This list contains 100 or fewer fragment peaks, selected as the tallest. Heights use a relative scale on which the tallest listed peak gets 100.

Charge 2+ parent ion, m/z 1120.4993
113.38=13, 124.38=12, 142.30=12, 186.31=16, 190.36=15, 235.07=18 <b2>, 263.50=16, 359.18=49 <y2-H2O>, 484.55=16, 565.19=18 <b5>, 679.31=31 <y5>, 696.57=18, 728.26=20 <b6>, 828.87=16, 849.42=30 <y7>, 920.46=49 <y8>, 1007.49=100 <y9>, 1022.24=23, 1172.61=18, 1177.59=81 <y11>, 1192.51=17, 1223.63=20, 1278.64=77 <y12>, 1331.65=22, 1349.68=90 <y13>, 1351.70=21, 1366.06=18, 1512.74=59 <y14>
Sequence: SM[+15.9949]SENYYATGLSAGIQSSW[+15.9949]R
Certainty: 35%
Other contenders: SM[+15.9949]SENYYATGISAGIQSSW[+15.9949]R (35%); another sequence or form (30%)
Neutral mass: 2238.984 Da

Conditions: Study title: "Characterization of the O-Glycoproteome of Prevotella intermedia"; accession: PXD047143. The sample originates from Prevotella intermedia ATCC 25611 = DSM 20706. Sample conditions: strain: ATCC 25611. Proteolysis was carried out with trypsin. Spectra were acquired on Orbitrap Fusion Lumos.